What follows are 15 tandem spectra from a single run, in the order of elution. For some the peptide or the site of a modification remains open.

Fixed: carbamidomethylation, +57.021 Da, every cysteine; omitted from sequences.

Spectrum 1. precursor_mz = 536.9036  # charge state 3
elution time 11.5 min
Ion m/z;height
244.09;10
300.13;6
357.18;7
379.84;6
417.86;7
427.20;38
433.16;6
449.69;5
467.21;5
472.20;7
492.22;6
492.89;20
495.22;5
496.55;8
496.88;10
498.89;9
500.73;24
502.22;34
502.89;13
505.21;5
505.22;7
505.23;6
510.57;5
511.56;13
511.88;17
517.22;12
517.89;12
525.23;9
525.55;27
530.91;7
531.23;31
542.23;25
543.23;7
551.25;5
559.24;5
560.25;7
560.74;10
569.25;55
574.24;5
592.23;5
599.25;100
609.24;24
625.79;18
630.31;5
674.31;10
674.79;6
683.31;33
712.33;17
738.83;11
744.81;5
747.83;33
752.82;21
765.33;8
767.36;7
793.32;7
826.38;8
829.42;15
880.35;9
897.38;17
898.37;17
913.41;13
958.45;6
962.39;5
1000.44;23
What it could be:
1. NEDIHSSNIGDHDR - 0.99
Observed mass: 1607.689 Da
Ions assigned: 427.20 y3, 542.23 y4, 599.25 y5, 712.33 y6, 826.38 y7, 913.41 y8, 1000.44 y9, 500.73 y9++, 569.25 y10++, 625.79 y11++, 683.31 y12++, 747.83 y13++, 498.89 y13+++, 244.09 b2, 472.20 b4, 897.38 b8, 560.25 y10-H2O++, 560.74 y10-NH3++, 674.31 y12-H2O++, 674.79 y12-NH3++, 738.83 y13-H2O++, 592.23 b5-NH3, 880.35 b8-NH3, 525.23 b10-H2O++, 530.91 p-H2O+++, 531.23 p-NH3+++, 495.22 internal EDIH

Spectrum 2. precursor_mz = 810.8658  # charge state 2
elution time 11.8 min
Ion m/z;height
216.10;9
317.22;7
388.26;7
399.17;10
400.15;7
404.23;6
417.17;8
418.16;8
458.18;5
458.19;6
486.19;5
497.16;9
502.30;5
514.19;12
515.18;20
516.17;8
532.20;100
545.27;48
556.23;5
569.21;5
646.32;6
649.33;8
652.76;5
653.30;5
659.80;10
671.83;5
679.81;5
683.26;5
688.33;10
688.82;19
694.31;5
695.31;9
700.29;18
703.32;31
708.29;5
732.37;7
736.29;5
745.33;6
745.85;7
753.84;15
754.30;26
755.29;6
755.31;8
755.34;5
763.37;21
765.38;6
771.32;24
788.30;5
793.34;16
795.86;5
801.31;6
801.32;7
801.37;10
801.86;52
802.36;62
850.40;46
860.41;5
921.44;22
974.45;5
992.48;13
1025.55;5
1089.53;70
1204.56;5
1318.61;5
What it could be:
1. NTSNDPAASNM(+15.99)NAVAK - 0.99
Observed mass: 1619.717 Da
Ions assigned: 317.22 y3, 388.26 y4, 502.30 y5, 649.33 y6, 763.37 y7, 850.40 y8, 921.44 y9, 992.48 y10, 1089.53 y11, 545.27 y11++, 1204.56 y12, 1318.61 y13, 659.80 y13++, 703.32 y14++, 753.84 y15++, 216.10 b2, 417.17 b4, 532.20 b5, 700.29 b7, 771.32 b8, 694.31 y14-H2O++, 745.33 y15-NH3++, 399.17 b4-H2O, 400.15 b4-NH3, 514.19 b5-H2O, 515.18 b5-NH3, 683.26 b7-NH3, 754.30 b8-NH3, 801.86 p-H2O++, 802.36 p-NH3++

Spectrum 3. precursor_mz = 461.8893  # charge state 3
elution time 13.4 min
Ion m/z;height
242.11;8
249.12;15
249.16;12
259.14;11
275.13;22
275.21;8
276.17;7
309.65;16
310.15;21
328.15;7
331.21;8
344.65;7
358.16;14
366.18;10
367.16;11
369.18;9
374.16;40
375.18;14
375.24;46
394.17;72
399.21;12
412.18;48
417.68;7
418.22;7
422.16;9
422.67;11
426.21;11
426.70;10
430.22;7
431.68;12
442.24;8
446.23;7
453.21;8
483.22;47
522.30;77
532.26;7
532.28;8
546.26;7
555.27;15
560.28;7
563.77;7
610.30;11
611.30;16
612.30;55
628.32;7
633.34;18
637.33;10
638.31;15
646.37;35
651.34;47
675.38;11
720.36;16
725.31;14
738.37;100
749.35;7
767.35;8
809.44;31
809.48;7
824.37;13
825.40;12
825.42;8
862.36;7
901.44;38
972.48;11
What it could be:
1. HHHAYSEFVTR - 0.99
Observed mass: 1382.646 Da
Ions assigned: 276.17 y2, 375.24 y3, 522.30 y4, 651.34 y5, 738.37 y6, 901.44 y7, 972.48 y8, 555.27 y9++, 275.13 b2, 412.18 b3, 483.22 b4, 242.11 b4++, 367.16 b6++, 862.36 b7, 431.68 b7++, 259.14 y2-NH3, 633.34 y5-H2O, 720.36 y6-H2O, 546.26 y9-H2O++, 394.17 b3-H2O, 358.16 b6-H2O++, 422.67 b7-H2O++

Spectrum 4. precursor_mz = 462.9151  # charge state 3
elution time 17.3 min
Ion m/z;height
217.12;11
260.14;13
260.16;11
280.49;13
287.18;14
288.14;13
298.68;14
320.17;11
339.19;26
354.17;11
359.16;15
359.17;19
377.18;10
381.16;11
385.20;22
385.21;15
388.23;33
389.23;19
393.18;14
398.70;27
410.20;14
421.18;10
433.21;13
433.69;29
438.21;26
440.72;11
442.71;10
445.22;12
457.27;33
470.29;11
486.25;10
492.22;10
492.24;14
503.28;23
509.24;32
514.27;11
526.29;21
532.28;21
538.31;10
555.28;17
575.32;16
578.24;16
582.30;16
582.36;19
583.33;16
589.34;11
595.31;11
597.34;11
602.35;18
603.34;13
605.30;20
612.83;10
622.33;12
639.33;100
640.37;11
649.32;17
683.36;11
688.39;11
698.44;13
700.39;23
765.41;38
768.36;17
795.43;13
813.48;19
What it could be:
1. KGDHAIYVNIEK - 0.90
Observed mass: 1385.723 Da
Ions assigned: 503.28 y4, 602.35 y5, 765.41 y6, 438.21 b4, 509.24 b5, 622.33 b6, 486.25 y4-NH3, 421.18 b4-NH3, 492.22 b5-NH3, 605.30 b6-NH3, 768.36 b7-NH3

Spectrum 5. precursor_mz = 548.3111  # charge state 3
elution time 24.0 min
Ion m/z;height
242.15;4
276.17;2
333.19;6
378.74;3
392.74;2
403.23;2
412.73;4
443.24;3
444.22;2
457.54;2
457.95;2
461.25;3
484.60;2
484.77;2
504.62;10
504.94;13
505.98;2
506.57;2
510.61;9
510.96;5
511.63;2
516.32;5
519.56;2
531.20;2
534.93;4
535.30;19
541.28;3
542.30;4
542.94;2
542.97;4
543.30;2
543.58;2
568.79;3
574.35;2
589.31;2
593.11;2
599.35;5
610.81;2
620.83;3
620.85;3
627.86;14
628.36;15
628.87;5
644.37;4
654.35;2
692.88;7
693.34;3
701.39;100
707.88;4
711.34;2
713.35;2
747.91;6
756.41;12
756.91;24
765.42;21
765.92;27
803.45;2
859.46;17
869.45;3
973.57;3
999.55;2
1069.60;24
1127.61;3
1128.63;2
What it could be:
1. IQFGKPIGGTQLQQK - 0.99
Observed mass: 1641.911 Da
Ions assigned: 403.23 y3, 516.32 y4, 644.37 y5, 859.46 y8, 1069.60 y10, 535.30 y10++, 599.35 y11++, 627.86 y12++, 701.39 y13++, 765.42 y14++, 510.61 y14+++, 242.15 b2, 392.74 b7++, 999.55 b10, 1127.61 b11, 620.85 b12++, 692.88 y13-NH3++, 756.41 y14-H2O++, 756.91 y14-NH3++, 654.35 b6-NH3, 412.73 b8-NH3++, 542.30 p-H2O+++, 333.19 internal FGK, 461.25 internal QFGK, 628.36 y12++ isotope, 765.92 y14++ isotope

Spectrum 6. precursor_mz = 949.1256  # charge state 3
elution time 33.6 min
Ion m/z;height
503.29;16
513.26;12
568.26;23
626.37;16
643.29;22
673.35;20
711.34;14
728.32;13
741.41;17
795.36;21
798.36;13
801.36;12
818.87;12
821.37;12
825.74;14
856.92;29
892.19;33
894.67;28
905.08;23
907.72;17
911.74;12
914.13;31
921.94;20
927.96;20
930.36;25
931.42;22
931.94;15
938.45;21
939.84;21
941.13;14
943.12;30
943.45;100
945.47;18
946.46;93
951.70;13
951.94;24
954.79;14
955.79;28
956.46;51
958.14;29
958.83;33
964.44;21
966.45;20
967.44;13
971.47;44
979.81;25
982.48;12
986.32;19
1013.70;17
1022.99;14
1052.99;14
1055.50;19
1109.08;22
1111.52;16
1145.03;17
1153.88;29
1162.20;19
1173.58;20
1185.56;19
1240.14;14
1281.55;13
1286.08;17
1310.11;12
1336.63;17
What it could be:
1. LRQLDDIMPANVNTEMSNHYNITR - 0.60
Observed mass: 2844.355 Da
Ions assigned: 503.29 y4, 568.26 y9++, 1052.99 y18++, 626.37 b5, 921.94 y16-H2O++, 956.46 b17-NH3++, 943.12 p-H2O+++, 943.45 p-NH3+++

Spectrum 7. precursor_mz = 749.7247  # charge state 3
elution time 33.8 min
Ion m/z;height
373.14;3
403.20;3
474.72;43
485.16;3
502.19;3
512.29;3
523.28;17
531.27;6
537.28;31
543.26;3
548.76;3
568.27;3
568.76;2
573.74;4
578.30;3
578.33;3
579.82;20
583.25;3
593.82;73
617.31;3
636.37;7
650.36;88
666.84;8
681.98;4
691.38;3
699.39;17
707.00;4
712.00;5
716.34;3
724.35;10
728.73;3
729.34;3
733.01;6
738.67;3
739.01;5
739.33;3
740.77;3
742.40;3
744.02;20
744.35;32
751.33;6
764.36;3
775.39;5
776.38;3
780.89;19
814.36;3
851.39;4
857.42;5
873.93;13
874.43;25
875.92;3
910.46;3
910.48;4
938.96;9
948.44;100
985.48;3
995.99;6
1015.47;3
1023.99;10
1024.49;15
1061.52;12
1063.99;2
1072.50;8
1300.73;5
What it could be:
1. KRPSMVPNYIIPSESEMLR - 0.90
Observed mass: 2246.152 Da
Ions assigned: 764.36 y6, 851.39 y7, 948.44 y8, 474.72 y8++, 1061.52 y9, 531.27 y9++, 699.39 b6, 910.48 b8, 537.28 b9++, 593.82 b10++, 650.36 b11++, 742.40 b13++, 617.31 y5-H2O

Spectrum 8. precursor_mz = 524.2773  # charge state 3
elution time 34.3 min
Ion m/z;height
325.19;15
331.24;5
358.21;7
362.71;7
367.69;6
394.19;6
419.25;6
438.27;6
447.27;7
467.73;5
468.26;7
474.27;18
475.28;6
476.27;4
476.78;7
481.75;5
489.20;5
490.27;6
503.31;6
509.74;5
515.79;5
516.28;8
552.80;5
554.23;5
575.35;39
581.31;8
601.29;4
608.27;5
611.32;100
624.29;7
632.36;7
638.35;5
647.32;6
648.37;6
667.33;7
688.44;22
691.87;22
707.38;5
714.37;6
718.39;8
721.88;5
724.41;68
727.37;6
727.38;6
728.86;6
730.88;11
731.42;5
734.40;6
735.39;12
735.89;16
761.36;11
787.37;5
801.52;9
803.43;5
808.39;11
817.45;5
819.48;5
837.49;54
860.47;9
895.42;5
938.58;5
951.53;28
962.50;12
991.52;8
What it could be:
1. TSSNDQHLLPFLAK - 0.99
Observed mass: 1569.810 Da
Ions assigned: 331.24 y3, 575.35 y5, 688.44 y6, 801.52 y7, 938.58 y8, 648.37 y11++, 691.87 y12++, 735.39 y13++, 735.89 y13++ isotope

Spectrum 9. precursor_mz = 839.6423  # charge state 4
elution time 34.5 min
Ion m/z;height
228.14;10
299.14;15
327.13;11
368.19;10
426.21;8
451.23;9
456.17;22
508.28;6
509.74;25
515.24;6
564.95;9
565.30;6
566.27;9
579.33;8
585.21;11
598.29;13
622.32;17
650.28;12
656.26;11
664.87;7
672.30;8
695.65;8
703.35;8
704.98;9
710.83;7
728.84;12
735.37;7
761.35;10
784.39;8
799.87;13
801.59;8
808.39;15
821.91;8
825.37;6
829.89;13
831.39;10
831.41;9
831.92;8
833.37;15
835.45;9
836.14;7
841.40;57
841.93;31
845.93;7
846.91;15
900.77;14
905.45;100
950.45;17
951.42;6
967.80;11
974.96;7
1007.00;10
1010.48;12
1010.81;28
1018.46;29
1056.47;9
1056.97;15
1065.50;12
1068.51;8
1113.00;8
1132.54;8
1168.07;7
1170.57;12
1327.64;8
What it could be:
1. YYEEAINETSKEHAPWYIIPADDKDMAR - 0.90
Observed mass: 3354.540 Da
Ions assigned: 1018.46 y9, 509.74 y9++, 566.27 y10++, 845.93 y14++, 900.77 y23+++, 1010.48 y26+++, 327.13 b2, 456.17 b3, 585.21 b4, 656.26 b5, 833.37 b14++, 974.96 b16++, 650.28 b16+++, 1056.47 b17++, 1113.00 b18++, 299.14 a2, 1010.81 y26+++ isotope, 1056.97 b17++ isotope

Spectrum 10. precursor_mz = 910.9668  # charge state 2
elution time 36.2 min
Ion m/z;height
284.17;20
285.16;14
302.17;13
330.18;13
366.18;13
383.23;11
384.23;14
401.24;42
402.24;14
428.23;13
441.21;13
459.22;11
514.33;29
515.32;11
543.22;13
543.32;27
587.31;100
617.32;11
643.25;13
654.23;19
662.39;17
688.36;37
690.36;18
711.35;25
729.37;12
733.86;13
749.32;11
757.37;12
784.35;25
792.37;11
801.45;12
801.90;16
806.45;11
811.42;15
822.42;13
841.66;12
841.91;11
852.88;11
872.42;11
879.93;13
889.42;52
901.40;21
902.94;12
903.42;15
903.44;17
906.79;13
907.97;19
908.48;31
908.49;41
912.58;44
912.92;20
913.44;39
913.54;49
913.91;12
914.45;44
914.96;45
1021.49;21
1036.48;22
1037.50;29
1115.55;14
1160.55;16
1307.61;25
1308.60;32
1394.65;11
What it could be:
1. ISTVIFDDELTPSQQK - 0.90
Observed mass: 1819.919 Da
Ions assigned: 587.31 y5, 688.36 y6, 801.45 y7, 1160.55 y10, 1307.61 y11, 302.17 b3, 401.24 b4, 514.33 b5, 801.90 y14-H2O++, 383.23 b4-H2O, 1115.55 b10-H2O, 441.21 internal PSQQ, 1308.60 y11 isotope

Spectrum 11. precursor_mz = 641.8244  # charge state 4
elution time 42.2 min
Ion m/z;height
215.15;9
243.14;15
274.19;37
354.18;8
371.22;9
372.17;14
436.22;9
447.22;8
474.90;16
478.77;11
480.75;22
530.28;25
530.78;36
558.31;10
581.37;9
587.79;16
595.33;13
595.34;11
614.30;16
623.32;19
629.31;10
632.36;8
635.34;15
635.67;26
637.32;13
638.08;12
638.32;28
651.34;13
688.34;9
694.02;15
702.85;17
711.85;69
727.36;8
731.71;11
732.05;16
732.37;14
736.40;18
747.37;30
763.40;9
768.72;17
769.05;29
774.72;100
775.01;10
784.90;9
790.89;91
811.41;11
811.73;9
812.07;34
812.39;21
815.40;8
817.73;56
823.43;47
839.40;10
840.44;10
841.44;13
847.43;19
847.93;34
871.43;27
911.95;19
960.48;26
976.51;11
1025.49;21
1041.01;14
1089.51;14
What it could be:
1. LEELEKELSAFTDVHSLSFDVR - 0.99
Observed mass: 2563.268 Da
Ions assigned: 274.19 y2, 623.32 y5, 736.40 y6, 823.43 y7, 960.48 y8, 480.75 y8++, 530.28 y9++, 587.79 y10++, 638.32 y11++, 711.85 y12++, 474.90 y12+++, 747.37 y13++, 790.89 y14++, 847.43 y15++, 911.95 y16++, 694.02 y18+++, 731.71 y19+++, 774.72 y20+++, 817.73 y21+++, 243.14 b2, 372.17 b3, 614.30 b5, 871.43 b7, 436.22 b7++, 629.31 y11-H2O++, 702.85 y12-H2O++, 637.32 p-H2O++++, 371.22 internal LEK, 732.05 y19+++ isotope

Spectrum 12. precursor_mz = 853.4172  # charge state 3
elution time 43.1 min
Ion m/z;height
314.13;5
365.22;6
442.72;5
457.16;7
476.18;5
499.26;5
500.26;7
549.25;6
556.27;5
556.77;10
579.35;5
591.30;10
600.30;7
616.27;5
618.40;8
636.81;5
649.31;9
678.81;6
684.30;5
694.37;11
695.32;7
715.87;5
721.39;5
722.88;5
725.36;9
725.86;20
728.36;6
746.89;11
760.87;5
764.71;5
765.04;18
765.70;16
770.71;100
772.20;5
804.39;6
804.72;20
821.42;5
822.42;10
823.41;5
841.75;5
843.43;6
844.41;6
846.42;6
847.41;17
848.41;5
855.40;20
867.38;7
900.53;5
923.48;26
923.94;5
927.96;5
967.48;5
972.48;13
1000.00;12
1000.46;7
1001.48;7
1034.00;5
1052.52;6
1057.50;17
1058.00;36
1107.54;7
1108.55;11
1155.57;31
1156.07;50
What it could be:
1. FTPVDGAEKIWDFETQDLTFAK - 0.90
Observed mass: 2557.230 Da
Ions assigned: 365.22 y3, 579.35 y5, 694.37 y6, 822.42 y7, 923.48 y8, 1052.52 y9, 600.30 y10++, 1000.00 y17++, 1057.50 y18++, 1155.57 y20++, 770.71 y20+++, 804.39 y21+++, 591.30 y10-H2O++, 923.94 b16-H2O++, 847.41 p-H2O+++, 1058.00 y18++ isotope, 1156.07 y20++ isotope

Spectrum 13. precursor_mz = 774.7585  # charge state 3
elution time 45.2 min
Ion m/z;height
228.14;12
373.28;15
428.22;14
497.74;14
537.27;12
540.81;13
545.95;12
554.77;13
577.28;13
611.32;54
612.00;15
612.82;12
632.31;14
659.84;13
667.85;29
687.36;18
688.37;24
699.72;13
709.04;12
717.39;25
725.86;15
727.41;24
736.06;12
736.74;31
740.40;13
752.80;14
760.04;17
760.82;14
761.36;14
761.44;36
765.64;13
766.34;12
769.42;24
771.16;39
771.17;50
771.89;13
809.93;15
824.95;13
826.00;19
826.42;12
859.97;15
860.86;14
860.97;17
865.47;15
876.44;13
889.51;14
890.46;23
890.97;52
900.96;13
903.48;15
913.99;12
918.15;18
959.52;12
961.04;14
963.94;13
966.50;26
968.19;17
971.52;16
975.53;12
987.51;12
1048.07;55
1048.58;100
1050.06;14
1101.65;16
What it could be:
1. NISNDEKAVHLIVNSLSDLLK - 0.90
Observed mass: 2321.254 Da
Ions assigned: 373.28 y3, 889.51 y8, 1101.65 y10, 761.44 y14++, 1048.07 y19++, 736.74 y20+++, 228.14 b2, 554.77 b10++, 611.32 b11++, 667.85 b12++, 717.39 b13++, 865.47 b16-H2O++, 966.50 b18-H2O++, 1048.58 y19++ isotope

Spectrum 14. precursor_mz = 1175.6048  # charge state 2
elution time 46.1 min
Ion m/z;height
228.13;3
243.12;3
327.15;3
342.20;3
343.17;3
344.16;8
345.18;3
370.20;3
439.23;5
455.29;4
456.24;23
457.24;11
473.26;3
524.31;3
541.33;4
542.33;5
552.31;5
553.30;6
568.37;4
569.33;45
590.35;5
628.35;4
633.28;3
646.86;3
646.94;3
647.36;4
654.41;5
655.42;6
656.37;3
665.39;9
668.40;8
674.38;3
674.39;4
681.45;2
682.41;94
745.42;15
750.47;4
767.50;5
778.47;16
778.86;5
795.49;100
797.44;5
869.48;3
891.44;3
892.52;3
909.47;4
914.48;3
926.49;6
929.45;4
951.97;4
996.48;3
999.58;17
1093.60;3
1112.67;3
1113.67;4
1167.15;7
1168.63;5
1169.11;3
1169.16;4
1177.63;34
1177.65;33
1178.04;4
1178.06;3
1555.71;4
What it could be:
1. NLDLILIPAFTTDNMSEMIAK - 0.90
Observed mass: 2349.195 Da
Ions assigned: 1555.71 y14, 891.44 y16++, 228.13 b2, 343.17 b3, 456.24 b4, 569.33 b5, 682.41 b6, 795.49 b7, 439.23 b4-NH3, 552.31 b5-NH3, 665.39 b6-NH3, 778.47 b7-NH3, 541.33 a5, 654.41 a6, 767.50 a7, 342.20 internal LDL, 455.29 internal LDLI, 633.28 internal PAFTTD
Apparently also in the isolation window: QNTIILNELAEIPQALQTTLK (2+), giving 344.16 b3, 457.24 b4, 590.35 y5, 926.49 b8, 999.58 y9

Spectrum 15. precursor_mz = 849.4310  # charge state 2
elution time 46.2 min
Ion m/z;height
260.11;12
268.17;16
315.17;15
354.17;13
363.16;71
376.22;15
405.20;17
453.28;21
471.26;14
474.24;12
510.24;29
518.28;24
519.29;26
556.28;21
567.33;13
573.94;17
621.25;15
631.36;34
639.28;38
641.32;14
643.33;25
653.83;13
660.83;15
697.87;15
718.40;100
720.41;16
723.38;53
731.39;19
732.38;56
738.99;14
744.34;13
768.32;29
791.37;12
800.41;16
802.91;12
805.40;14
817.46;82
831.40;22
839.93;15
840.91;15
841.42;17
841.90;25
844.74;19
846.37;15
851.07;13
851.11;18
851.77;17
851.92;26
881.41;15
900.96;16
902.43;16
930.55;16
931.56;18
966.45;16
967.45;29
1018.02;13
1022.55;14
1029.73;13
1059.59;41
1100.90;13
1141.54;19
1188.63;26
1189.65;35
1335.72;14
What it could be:
1. SFQFEEIVSLLEEK - 0.99
Observed mass: 1696.847 Da
Ions assigned: 405.20 y3, 518.28 y4, 631.36 y5, 718.40 y6, 817.46 y7, 930.55 y8, 1059.59 y9, 1188.63 y10, 1335.72 y11, 732.38 y12++, 363.16 b3, 510.24 b4, 639.28 b5, 768.32 b6, 881.41 b7, 723.38 y12-H2O++, 840.91 p-NH3++, 931.56 y8 isotope, 1189.65 y10 isotope

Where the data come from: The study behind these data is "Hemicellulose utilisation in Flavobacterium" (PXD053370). The sample was prepared from Flavobacterium sp. F52. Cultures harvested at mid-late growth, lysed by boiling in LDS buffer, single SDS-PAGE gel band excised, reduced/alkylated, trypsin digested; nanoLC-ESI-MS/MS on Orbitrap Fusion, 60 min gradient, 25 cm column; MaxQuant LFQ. Conditions of this sample: strain: DSM2064 (UW101); material: whole cells; medium: minimal A medium with glucose. Digestion was done with trypsin. Acquisition was done on Orbitrap Fusion.